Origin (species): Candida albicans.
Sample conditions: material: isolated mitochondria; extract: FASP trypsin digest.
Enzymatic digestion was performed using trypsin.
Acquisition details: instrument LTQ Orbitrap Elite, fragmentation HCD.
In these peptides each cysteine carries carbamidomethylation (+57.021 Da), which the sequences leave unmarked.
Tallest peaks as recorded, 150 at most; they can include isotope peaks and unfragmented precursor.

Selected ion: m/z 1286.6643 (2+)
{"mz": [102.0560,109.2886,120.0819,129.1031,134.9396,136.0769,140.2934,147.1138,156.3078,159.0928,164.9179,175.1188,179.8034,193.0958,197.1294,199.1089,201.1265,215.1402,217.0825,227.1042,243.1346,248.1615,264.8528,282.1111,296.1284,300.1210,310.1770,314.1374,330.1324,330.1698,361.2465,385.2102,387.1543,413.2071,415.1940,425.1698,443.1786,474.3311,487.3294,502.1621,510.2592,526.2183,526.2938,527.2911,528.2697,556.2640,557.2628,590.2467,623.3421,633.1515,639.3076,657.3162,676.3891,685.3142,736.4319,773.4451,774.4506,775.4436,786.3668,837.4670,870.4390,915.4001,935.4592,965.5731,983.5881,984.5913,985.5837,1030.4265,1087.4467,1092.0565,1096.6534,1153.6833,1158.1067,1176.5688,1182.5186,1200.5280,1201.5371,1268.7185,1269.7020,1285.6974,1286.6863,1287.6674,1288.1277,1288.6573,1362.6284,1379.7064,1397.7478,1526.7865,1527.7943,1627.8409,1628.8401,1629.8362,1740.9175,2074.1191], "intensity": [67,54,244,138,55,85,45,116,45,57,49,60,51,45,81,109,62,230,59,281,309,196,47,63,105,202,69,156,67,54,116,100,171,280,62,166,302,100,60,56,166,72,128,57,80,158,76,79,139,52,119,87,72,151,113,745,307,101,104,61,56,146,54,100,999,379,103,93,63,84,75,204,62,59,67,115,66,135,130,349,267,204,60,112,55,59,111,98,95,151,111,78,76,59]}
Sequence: ELFPESELTEEN(+0.98)GIPLPSDIITK
Reliability: fairly high, 90%
Other contenders: none close
PTMs: deamidation on N12; Formula: C115H182N24O42; Calculated monoisotopic mass: 2571.2843 Da; Matched intensity: 62%; Bonds covered: 16 of 22; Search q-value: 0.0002; From protein: Electron transfer flavoprotein-ubiquinone oxidoreductase (CAALFM_C501960CA, A0A1D8PNB3); Location: 120-142; Precursor neutral mass: 2571.314 Da
Peaks accounted for: 983.5881 y9 | 773.4451 y7 | 984.5913 y9 M+1 | 243.1346 b2 | 774.4506 y7 M+1 | 443.1786 internal PESE | 227.1042 internal PE | 413.2071 internal LPSD | 120.0819 immonium F | 215.1402 a2 | 1153.6833 y11 | 300.1210 internal PSD | 248.1615 y2 | 510.2592 internal PLPSD | 556.2640 internal PESEL | 314.1374 internal PES | 685.3142 b6-H2O | 1627.8409 y15 | 623.3421 internal PLPSDI | 129.1031 y1-H2O | 1268.7185 y12 | 361.2465 y3 | 147.1138 y1 | 1397.7478 y13 | 1628.8401 y15 M+1 | 199.1089 internal PE-CO | 965.5731 y9-H2O | 474.3311 y4 | 1526.7865 y14 | 1527.7943 y14 M+1 | 657.3162 internal PESELT | 1092.0565 y20^2 | 1629.8362 y15 M+2 | 557.2628 internal PESEL M+1 | 1740.9175 y16 | 1096.6534 y10 | 676.3891 y6 | 102.0560 a1 | 282.1111 internal PSD-H2O | 217.0825 internal ES | 330.1698 internal SEL